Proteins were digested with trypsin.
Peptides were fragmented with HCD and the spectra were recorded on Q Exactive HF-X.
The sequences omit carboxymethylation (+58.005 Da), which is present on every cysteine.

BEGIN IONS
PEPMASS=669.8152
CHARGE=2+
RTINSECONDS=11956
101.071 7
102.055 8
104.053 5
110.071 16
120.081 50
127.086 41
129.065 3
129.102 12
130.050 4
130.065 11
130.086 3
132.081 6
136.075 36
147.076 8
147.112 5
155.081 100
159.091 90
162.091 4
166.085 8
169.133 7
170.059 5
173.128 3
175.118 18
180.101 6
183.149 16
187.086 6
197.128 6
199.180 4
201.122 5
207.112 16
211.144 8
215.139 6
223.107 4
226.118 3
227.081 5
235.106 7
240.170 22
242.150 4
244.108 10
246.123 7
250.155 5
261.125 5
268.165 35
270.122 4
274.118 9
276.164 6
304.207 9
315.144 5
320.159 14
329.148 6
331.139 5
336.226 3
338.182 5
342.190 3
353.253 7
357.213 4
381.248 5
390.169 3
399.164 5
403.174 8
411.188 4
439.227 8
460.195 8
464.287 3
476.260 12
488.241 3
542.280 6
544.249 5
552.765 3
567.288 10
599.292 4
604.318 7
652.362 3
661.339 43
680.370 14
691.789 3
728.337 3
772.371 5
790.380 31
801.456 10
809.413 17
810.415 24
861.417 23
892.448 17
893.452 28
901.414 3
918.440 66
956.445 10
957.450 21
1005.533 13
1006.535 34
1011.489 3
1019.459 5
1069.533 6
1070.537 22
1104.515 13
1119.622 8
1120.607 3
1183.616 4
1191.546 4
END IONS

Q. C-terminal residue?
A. F (phenylalanine).

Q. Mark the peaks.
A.
| m/z | ion |
|---|---|
| 166.085 | y1 |
| 223.107 | y2 |
| 320.159 | y3 |
| 476.260 | y4 |
| 604.318 | y5 |
| 661.339 | y6 |
| 790.380 | y7 |
| 861.417 | y8 |
| 918.440 | y9 |
| 1104.515 | y10 |
| 552.765 | y10++ |
| 1191.546 | y11 |
| 235.106 | b2 |
| 1019.459 | b9 |
| 772.371 | y7-H2O |
| 901.414 | y9-NH3 |
| 544.249 | y10-NH3++ |
| 403.174 | b3-H2O |
| 460.195 | b4-H2O |
| 207.112 | a2 |
| 315.144 | internal WGA |
| 331.139 | internal SWG |
| 101.071 | immonium Q |
| 102.055 | immonium E |
| 120.081 | immonium F |
| 159.091 | immonium W |

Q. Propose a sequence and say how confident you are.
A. FSWGAEGQRPGF
Conf.: secure, 99%
Could also be: none

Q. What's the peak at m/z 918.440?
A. m/z 918.440 corresponds to y9, i.e. the last 9 residues (GAEGQRPGF), charge 1+.

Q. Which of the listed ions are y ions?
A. y1, y2, y3, y4, y5, y6, y7, y8, y9, y10 and y11.

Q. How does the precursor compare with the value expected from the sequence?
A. Theoretical m/z = 669.8149, thus error = +0.4 ppm.

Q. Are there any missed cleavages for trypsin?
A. Missed sites: 0.